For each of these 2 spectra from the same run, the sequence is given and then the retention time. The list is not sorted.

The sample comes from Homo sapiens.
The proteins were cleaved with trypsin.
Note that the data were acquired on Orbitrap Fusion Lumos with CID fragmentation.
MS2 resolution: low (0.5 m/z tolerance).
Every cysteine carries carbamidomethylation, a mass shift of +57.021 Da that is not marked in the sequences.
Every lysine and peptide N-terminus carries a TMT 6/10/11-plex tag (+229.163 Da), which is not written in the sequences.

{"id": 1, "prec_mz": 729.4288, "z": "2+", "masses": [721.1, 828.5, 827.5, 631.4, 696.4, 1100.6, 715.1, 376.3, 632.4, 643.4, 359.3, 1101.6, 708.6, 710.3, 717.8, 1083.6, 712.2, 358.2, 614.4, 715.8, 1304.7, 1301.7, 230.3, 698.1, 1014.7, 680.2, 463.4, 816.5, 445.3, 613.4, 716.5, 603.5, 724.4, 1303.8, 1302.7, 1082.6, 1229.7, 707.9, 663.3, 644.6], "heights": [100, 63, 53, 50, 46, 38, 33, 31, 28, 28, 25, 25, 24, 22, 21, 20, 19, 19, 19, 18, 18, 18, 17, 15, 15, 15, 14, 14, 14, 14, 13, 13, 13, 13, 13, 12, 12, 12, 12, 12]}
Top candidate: QSWPSPAVK, 99%
Labelled peaks: 358.2 b1; 359.3 y1-NH3; 376.3 y1; 445.3 b2; 603.5 a3; 613.4 b3-H2O; 614.4 b3-NH3; 631.4 b3; 643.4 y4; 644.6 y4 isotope; 827.5 y6; 1082.6 b8; 1083.6 y8-NH3; 1100.6 y8; 1101.6 y8 isotope
tR = 75.3 min

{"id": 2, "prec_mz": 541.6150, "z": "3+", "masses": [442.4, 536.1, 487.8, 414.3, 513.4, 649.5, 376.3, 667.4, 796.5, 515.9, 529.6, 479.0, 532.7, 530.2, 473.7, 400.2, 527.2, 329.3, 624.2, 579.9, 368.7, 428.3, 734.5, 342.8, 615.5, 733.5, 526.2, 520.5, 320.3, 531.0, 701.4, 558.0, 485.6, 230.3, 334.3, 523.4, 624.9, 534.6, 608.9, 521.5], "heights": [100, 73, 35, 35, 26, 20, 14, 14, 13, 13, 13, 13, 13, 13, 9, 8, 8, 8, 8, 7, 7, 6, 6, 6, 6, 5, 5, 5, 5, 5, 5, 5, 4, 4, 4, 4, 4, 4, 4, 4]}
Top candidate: WNHCFLCK, 99%
Labelled peaks: 334.3 b3(2+); 376.3 y1; 414.3 b4(2+); 479.0 y5(2+) or b5-H2O(2+); 487.8 b5(2+); 530.2 b2; 624.2 b7(2+); 649.5 y3; 667.4 b3; 796.5 y4
tR = 92.1 min